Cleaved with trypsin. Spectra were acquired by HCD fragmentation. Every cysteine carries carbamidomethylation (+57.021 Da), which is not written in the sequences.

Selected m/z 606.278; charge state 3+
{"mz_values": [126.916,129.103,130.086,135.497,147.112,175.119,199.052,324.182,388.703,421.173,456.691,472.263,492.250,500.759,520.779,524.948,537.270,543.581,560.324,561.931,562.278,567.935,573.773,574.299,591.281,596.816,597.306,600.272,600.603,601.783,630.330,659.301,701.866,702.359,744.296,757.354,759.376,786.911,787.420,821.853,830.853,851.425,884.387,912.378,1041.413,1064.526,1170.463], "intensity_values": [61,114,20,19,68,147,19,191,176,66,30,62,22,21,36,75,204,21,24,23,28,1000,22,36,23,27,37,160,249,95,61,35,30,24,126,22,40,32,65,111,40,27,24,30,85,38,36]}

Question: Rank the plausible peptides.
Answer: {"DGGGGRDEPAEESASARR": 0.99}

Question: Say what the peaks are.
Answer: y1 (175.12), y5 (560.32), y6^2 (324.18), y7^2 (388.70), y10^2 (537.27), y11^2 (601.78), y12^2 (659.30), y17^3 (567.94), b8 (744.30), b9^2 (421.17), b10 (912.38), b10^2 (456.69), b11 (1041.41), b12 (1170.46), b17^2 (821.85), y4-NH3 (472.26), y6-NH3 (630.33), y7-NH3 (759.38), y14-NH3^2 (757.35), a10 (884.39), parent-H2O^3 (600.27), parent-NH3^3 (600.60)